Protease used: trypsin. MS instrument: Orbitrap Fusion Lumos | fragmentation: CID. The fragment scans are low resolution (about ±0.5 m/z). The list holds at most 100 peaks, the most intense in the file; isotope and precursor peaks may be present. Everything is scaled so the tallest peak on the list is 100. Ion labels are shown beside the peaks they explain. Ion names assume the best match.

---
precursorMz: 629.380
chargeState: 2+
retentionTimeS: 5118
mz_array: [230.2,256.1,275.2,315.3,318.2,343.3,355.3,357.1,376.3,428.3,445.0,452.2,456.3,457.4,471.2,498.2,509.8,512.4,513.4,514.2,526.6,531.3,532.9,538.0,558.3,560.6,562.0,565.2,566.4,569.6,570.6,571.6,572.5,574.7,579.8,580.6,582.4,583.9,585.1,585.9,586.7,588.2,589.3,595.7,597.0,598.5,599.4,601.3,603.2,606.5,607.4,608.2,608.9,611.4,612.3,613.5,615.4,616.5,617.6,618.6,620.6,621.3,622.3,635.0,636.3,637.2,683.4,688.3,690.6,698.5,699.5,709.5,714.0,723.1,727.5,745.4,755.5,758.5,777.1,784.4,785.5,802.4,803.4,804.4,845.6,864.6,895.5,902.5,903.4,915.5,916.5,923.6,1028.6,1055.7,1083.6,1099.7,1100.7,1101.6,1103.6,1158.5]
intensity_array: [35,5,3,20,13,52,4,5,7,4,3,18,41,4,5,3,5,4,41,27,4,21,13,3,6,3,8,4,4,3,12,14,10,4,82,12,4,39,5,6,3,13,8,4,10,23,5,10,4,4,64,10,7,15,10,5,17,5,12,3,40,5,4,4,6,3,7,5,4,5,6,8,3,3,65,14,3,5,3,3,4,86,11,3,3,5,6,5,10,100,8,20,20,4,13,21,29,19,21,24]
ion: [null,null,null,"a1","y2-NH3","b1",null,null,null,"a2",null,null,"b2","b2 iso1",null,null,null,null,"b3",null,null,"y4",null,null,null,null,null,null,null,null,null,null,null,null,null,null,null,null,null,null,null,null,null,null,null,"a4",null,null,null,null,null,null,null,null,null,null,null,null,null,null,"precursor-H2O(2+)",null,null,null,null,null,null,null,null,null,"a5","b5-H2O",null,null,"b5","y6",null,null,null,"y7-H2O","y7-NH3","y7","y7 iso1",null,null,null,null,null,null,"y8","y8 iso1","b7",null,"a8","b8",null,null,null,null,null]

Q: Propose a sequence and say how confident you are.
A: [TMT6plex]-LLGITPVC[Carbamidomethyl]R
Est. probability: 98%